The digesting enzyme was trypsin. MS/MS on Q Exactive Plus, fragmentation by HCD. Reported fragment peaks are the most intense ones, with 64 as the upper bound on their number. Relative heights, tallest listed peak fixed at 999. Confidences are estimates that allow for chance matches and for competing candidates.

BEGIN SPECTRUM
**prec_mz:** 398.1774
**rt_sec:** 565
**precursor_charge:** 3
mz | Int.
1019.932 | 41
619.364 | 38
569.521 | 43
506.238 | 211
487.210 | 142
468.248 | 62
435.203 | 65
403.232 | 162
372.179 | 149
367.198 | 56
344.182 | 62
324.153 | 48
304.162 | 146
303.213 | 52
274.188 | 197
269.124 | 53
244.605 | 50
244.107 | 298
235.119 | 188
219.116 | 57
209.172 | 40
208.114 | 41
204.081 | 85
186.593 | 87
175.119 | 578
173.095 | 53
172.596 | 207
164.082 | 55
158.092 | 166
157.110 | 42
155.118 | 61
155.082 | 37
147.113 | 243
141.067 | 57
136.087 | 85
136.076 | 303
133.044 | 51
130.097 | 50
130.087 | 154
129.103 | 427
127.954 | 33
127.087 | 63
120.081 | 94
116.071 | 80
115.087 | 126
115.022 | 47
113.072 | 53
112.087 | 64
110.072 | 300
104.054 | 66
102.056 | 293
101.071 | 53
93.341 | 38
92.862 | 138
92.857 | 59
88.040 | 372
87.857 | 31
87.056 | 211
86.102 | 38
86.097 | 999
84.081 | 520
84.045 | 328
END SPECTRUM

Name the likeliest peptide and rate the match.
(+26.02)-HAHDAEAMER - 0.85

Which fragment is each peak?
- 84.045: imm(E-H2O)
- 88.040: imm(D)
- 102.056: imm(E)
- 104.054: imm(M)
- 110.072: imm(H)
- 112.087: imm(R-NH3)
- 136.087: a1
- 157.110: y1-H2O
- 158.092: y1-NH3
- 164.082: b1
- 175.119: y1
- 186.593: b3²⁺
- 235.119: b2
- 244.107: b4²⁺
- 304.162: y2
- 344.182: a3
- 372.179: b3
- 435.203: y3
- 487.210: b4
- 506.238: y4